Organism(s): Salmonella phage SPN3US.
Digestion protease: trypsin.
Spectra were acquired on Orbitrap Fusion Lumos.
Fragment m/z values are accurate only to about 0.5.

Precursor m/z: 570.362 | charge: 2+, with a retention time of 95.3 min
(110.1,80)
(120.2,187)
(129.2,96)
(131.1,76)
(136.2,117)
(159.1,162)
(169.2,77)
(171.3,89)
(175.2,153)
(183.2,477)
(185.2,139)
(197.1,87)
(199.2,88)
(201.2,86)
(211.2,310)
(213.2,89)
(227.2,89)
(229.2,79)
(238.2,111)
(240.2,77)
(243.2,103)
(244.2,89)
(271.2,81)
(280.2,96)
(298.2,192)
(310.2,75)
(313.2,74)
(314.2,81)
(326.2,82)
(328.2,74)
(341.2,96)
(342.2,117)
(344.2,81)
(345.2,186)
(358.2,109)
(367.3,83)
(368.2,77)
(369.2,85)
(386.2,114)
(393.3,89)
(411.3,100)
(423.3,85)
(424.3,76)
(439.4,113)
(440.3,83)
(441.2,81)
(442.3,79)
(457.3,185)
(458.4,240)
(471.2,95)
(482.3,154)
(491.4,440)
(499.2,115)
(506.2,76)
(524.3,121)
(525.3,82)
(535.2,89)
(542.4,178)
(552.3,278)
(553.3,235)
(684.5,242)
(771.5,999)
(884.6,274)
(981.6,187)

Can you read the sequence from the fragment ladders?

For precursor m/z 570.362 and charge 2+: neutral mass 1138.709 Da.

y series from the C-terminal end, starting value H2O + H+ (19.018):
y1 175.2: +156.2 = R
y3 345.2: +170.0 = tentatively A + V, or G + L/I, order unknown
y4 458.4: +113.2 = L/I
y6 684.5: +226.1 = tentatively E + P, or L/I + L/I, order unknown
y7 771.5: +87.0 = S
y8 884.6: +113.1 = L/I
y9 981.6: +97.0 = P
The whole peptide (MH+) lies 158.1 above the last y ion, matching tentatively A + S, or G + T, order unknown

b series (read from the N-terminus; start 1.007, a proton):
b2 159.1: +158.1 = tentatively A + S, or G + T, order unknown
b4 369.2: +210.1 = tentatively L/I + P, order unknown

Reading, N- to C-terminus: [158.1 Da]PLS[226.1 Da]L[170.0 Da]R (unresolved stretches are given as masses). Read L as L or I.

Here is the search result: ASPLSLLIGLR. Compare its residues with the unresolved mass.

The gap of 158.1 is AS, calculated 158.069.
The gap of 226.1 is LL, calculated 226.168.
The gap of 170.0 is GL, calculated 170.106.
Its calculated mass is 1138.707 Da, and the precursor gives 1138.709.

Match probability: 0.99
Peaks accounted for:
| m/z | ion |
|---|---|
| 175.2 | y(1) |
| 345.2 | y(3) |
| 458.4 | y(4) |
| 684.5 | y(6) |
| 771.5 | y(7) |
| 884.6 | y(8) |
| 981.6 | y(9) |
| 491.4 | y(9)++ |
| 159.1 | b(2) |
| 369.2 | b(4) |
| 271.2 | y(2)-NH3 |
| 328.2 | y(3)-NH3 |
| 238.2 | b(3)-H2O |
| 131.1 | a(2) |
| 341.2 | a(4) |